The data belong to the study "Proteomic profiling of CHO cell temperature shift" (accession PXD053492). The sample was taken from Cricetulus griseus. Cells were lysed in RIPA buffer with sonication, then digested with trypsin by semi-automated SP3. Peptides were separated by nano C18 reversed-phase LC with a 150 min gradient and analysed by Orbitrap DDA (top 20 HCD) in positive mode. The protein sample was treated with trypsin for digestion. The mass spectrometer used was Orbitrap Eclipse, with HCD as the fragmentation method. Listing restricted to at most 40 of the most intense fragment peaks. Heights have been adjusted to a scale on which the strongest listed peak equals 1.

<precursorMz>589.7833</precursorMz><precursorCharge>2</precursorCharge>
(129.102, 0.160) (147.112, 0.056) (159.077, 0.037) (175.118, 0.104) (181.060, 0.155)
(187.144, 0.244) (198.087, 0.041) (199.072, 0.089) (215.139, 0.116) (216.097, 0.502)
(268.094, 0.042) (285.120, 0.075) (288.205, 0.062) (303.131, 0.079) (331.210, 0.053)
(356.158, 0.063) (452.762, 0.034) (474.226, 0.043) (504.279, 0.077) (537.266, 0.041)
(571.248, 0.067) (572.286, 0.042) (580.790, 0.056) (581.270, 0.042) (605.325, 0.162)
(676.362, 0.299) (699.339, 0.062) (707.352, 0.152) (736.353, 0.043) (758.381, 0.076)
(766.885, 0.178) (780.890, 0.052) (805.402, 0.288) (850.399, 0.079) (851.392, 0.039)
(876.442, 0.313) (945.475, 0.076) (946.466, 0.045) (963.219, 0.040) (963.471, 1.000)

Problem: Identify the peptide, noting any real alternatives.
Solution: SQSAEATSELR
Estimated confidence: 99%

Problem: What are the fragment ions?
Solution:
  175.118 y1
  288.205 y2
  504.279 y4
  605.325 y5
  676.362 y6
  805.402 y7
  876.442 y8
  963.471 y9
  216.097 b2
  303.131 b3
  945.475 y9-H2O
  537.266 y10-H2O++
  198.087 b2-H2O
  199.072 b2-NH3
  285.120 b3-H2O
  356.158 b4-H2O
  581.270 parent-NH3++
  159.077 int. SA

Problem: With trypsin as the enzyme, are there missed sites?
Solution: Missed cleavages: none.